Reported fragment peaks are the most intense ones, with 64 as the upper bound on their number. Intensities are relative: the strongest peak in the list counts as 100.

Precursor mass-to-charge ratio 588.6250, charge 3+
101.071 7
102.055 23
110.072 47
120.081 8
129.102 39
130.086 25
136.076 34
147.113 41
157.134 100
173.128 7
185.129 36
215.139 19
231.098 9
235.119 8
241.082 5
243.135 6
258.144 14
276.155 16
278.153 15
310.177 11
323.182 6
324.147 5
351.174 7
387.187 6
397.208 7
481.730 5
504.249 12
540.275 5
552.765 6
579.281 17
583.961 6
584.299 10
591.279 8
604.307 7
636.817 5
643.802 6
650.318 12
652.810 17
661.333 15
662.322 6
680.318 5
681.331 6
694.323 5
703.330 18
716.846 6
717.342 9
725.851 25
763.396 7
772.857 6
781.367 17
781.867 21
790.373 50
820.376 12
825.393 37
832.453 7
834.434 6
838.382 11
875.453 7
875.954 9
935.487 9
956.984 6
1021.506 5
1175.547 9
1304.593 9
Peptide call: ALEENNNFSRLAEEK 0.99
Precursor error: +2.6 ppm; Explained intensity: 55%; Backbone bonds with an ion: 8 of 14
Fragment annotation:
* 147.113 = y1
* 276.155 = y2
* 832.453 = y7
* 604.307 = y10++
* 661.333 = y11++
* 725.851 = y12++
* 790.373 = y13++
* 185.129 = b2
* 1175.547 = b10
* 129.102 = y1-H2O
* 130.086 = y1-NH3
* 258.144 = y2-H2O
* 387.187 = y3-H2O
* 652.810 = y11-NH3++
* 716.846 = y12-H2O++
* 717.342 = y12-NH3++
* 781.367 = y13-H2O++
* 157.134 = a2
* 215.139 = internal-LE-CO
* 243.135 = internal-LE
* 102.055 = Imm-E
* 120.081 = Imm-F
* 781.867 = y13-H2O++ isotope

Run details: The analysed material came from Mus musculus. Recorded for this sample: strain: C57BL/10J; extract: SDS lysate, MED FASP LysC and trypsin digest. Proteolytic enzyme: trypsin. MS2 spectra: HCD, acquired on Q Exactive HF.